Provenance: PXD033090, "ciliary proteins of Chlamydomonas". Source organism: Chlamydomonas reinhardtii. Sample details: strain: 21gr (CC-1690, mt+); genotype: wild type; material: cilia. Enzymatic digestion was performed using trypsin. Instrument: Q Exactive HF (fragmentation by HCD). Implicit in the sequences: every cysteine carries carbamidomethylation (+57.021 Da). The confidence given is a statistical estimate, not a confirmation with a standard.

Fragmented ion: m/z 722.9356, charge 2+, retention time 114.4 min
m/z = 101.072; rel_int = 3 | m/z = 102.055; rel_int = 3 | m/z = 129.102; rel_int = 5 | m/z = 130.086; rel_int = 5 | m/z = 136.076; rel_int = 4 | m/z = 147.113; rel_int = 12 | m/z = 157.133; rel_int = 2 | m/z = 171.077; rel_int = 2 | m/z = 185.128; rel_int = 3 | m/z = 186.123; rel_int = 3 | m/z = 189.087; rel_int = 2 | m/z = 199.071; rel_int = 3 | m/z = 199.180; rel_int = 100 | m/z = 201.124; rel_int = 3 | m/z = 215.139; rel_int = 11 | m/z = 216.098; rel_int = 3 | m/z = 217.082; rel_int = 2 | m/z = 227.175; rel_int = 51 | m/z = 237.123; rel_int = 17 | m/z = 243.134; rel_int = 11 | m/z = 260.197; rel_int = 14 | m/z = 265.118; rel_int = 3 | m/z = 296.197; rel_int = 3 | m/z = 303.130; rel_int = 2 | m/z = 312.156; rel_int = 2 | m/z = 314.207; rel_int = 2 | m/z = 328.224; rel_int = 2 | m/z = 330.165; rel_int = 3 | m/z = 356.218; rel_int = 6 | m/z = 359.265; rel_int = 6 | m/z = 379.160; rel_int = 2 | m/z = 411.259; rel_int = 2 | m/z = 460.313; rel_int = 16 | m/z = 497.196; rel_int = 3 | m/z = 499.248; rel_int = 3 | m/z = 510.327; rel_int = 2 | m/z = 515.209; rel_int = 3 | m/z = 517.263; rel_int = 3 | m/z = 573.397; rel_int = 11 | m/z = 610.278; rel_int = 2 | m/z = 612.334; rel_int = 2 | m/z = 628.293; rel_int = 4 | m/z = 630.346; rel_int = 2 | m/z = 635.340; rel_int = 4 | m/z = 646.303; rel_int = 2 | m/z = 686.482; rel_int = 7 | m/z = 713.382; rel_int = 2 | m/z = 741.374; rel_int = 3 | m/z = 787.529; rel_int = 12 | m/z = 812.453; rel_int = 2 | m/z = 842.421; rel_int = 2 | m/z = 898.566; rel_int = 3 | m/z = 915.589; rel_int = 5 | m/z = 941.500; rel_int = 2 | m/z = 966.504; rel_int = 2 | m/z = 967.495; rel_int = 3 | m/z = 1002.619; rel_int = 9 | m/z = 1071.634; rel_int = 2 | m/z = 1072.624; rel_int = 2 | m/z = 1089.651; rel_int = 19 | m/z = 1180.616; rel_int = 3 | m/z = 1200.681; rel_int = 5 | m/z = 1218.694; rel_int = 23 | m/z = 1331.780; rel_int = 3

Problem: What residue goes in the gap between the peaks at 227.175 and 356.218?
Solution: The peaks are 129.043 apart, matching glutamate (E) with residue mass 129.043.

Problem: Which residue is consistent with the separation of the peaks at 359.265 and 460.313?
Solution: Difference 101.048, in line with threonine (T) (residue mass 101.048).

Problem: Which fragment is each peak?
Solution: 147.113 = y1 | 260.197 = y2 | 359.265 = y3 | 460.313 = y4 | 573.397 = y5 | 686.482 = y6 | 787.529 = y7 | 915.589 = y8 | 1002.619 = y9 | 1089.651 = y10 | 1218.694 = y11 | 1331.780 = y12 | 227.175 = b2 | 356.218 = b3 | 129.102 = y1-18 | 130.086 = y1-17 | 898.566 = y8-17 | 1071.634 = y10-18 | 1072.624 = y10-17 | 1200.681 = y11-18 | 741.374 = b7-18 | 199.180 = a2 | 328.224 = a3 | 189.087 = int(ES-28) | 199.071 = int(ES-18) | 201.124 = int(TV) | 215.139 = int(TL) | 216.098 = int(SQ) | 217.082 = int(ES) | 243.134 = int(LE) | 296.197 = int(LTV-18) | 303.130 = int(SSQ) | 312.156 = int(LES-18) | 314.207 = int(LTV) | 330.165 = int(LES) | 101.072 = Q immonium | 102.055 = E immonium

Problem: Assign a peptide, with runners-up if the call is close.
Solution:
#1 ILESSQTLLTVLK | confident

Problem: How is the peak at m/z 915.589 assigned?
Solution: The m/z 915.589 peak is y8, meaning the last 8 residues (QTLLTVLK), charge 1+.

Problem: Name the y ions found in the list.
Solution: y1, y2, y3, y4, y5, y6, y7, y8, y9, y10, y11 and y12.